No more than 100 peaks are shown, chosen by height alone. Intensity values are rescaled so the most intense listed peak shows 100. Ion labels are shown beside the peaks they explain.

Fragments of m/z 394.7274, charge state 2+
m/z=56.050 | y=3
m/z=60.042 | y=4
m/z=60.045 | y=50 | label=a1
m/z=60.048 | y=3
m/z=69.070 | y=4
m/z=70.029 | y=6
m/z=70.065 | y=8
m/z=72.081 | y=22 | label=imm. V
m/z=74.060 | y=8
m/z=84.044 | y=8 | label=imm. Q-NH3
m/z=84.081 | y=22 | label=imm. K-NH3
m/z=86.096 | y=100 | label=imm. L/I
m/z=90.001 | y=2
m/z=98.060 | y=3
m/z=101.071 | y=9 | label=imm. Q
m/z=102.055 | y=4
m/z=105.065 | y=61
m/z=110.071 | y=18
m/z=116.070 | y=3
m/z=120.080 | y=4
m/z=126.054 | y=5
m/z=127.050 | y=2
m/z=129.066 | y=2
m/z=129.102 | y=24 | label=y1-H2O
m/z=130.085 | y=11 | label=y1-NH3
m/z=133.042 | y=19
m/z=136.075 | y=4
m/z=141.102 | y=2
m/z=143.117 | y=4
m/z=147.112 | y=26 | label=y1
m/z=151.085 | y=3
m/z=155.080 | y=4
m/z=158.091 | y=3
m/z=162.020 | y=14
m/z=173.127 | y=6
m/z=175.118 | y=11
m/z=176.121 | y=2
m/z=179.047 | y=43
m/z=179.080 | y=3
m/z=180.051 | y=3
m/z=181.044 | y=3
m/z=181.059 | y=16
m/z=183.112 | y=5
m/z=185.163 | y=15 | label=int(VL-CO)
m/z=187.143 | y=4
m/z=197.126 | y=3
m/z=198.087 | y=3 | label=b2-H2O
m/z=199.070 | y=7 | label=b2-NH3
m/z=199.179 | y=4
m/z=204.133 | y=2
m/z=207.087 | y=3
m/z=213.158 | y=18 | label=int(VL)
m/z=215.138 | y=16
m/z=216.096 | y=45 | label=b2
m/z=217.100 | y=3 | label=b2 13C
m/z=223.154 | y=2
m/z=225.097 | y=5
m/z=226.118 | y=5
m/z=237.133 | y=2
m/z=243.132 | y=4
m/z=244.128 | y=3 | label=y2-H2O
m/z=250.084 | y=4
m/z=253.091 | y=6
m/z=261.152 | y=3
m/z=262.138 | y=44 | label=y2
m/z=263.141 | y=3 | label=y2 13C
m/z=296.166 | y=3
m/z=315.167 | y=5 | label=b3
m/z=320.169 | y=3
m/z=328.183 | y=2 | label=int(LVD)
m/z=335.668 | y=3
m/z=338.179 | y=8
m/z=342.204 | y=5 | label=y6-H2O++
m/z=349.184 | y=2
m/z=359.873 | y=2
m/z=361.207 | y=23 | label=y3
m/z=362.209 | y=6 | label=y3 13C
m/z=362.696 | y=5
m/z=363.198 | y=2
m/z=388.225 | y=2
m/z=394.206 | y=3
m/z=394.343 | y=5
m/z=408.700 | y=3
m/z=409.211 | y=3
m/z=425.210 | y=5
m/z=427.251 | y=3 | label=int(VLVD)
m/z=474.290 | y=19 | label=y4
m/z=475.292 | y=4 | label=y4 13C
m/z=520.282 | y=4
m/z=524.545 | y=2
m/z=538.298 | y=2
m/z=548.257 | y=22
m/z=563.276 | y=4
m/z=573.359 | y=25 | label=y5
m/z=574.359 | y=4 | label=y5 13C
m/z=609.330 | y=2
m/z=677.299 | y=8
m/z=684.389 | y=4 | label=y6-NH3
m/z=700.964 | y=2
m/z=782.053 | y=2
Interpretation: SQVLVDK 98%
Mods: none | Formula: C34H61N9O12 | Calculated monoisotopic mass: 787.4440 Da | Precursor mass error: -4.7 ppm | Explained intensity: 54% | Protein match: Multifunctional protein CAD (CAD, P27708) | Residues: 586-592 | Observed mass: 787.440 Da | Residues whose order the peaks leave open: S1-Q2

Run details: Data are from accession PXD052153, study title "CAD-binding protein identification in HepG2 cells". This sample is of Homo sapiens origin. Conditions of this sample: strain: HepG2; material: cell lysate; genotype: stable expression of FLAG-tagged CAD; treatment: pull-down with bait FLAG-CAD; extract: anti-FLAG M2 affinity purification, on-bead tryptic digest. Proteins were proteolysed with trypsin. Acquisition details: instrument Q Exactive, fragmentation HCD.